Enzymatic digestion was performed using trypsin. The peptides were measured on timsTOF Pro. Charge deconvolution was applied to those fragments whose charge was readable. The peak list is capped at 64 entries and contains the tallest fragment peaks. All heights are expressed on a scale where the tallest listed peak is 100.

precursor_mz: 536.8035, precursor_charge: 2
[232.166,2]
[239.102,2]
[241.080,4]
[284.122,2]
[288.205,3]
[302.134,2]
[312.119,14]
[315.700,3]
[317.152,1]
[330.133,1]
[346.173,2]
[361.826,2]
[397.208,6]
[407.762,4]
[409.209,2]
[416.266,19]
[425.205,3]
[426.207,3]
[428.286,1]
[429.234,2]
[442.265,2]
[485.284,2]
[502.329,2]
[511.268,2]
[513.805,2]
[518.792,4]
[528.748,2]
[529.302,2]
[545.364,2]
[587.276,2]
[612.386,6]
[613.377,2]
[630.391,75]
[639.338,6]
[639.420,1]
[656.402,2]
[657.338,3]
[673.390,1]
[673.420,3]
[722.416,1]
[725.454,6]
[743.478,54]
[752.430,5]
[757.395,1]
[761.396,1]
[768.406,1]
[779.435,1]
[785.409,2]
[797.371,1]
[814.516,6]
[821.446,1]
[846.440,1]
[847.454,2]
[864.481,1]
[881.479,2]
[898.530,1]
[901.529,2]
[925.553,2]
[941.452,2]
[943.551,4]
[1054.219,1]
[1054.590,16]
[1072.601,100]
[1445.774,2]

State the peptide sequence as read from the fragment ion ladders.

The precursor appears at m/z 536.8035 with charge 2+; its neutral mass is 1071.592 Da.

y series (read from the C-terminus; start 19.018, water plus a proton):
y2 288.205: +269.187 = a gap that could be L/I + R
y3 416.266: +128.061 = Q
y ion 630.391: +214.125 = a gap that could be L/I + T
y ion 743.478: +113.087 = L/I
y ion 814.516: +71.038 = A
y ion 943.551: +129.035 = E
The last y ion falls 129.05 short of MH+, which corresponds to E

b ions in order from the N-terminus, measured from a proton (1.007):
b ion 330.133: +329.126 = residues not identified by this step
b ion 657.338: +327.205 = residues not identified by this step
b ion 785.409: +128.071 = Q
From the final b ion to the full peptide (MH+, water subtracted): 269.18 = a gap that could be L/I + R

These singly charged ions give only part of the sequence: EEAL<gap 214.125>Q<gap 269.187>. Mass does not tell L from I, so L stands for either.

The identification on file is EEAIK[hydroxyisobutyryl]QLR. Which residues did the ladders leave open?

K[hydroxyisobutyryl] accounts for the 214.125 gap (calc. 214.132).
LR accounts for the 269.187 gap (calc. 269.185).
The whole peptide comes to 1071.592 Da, against 1071.592 measured.

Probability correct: 90%
Matched peaks: 241.08 [b2-H2O]; 288.21 [y2]; 302.13 [a3]; 312.12 [b3-H2O]; 315.70 [y4++]; 330.13 [b3]; 407.76 [y6++]; 416.27 [y3]; 425.21 [b4-H2O]; 612.39 [y4-H2O]; 613.38 [y4-NH3]; 630.39 [y4]; 639.34 [b5-H2O]; 657.34 [b5]; 743.48 [y5]; 785.41 [b6]; 814.52 [y6]; 881.48 [b7-NH3]; 925.55 [y7-H2O]; 943.55 [y7]; 1072.60 [precursor]